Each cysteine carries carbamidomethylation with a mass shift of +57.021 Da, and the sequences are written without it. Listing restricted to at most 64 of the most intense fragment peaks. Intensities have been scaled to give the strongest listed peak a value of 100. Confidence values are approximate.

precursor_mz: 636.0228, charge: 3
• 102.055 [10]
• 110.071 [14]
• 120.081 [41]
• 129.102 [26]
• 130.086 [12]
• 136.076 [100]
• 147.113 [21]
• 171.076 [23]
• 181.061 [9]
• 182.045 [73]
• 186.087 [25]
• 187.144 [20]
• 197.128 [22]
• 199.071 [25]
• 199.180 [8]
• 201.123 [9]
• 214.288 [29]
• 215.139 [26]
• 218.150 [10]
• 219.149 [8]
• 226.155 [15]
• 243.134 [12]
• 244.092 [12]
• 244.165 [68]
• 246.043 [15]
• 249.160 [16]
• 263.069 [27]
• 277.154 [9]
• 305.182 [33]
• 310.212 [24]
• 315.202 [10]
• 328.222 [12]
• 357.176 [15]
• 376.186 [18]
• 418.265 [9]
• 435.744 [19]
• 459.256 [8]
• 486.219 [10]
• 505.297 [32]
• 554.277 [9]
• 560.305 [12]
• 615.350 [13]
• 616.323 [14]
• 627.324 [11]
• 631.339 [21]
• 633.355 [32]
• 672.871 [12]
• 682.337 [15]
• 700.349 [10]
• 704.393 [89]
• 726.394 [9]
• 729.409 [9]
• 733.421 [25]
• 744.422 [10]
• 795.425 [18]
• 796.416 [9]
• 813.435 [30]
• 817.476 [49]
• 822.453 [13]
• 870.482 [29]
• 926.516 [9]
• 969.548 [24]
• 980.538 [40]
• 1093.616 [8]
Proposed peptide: ITIIENELYLAQSISAK (fair); else ITIIENELYLAQSIASK (speculative)
Fragment annotation (top candidate): 102.055 = immonium E | 129.102 = y(1)-H2O | 130.086 = y(1)-NH3 | 136.076 = immonium Y | 147.113 = y(1) | 187.144 = a(2) | 197.128 = b(2)-H2O | 201.123 = y(2)-NH3 | 215.139 = b(2) | 218.150 = y(2) | 243.134 = IE internal | 244.092 = EN internal | 249.160 = LY-CO internal | 277.154 = LY internal | 305.182 = y(3) | 310.212 = b(3)-H2O | 328.222 = b(3) | 357.176 = IEN internal | 418.265 = y(4) | 486.219 = IENE internal | 505.297 = y(5) | 615.350 = y(6)-H2O | 616.323 = y(6)-NH3 | 633.355 = y(6) | 704.393 = y(7) | 795.425 = b(7)-H2O | 813.435 = b(7) | 817.476 = y(8) | 926.516 = b(8) | 980.538 = y(9) | 1093.616 = y(10)

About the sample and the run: Sample conditions: organism: microbial mat metagenome (Epsilon- and Gammaproteobacteria); material: filamentous microbial biofilm; setting: shallow-water marine gas vent, about 3 m depth; extract: total protein, Laemmli buffer and urea, in-gel trypsin digest; method: label-free nanoLC-MS/MS, C18, Q Exactive HF, data-dependent acquisition. Digestion: trypsin.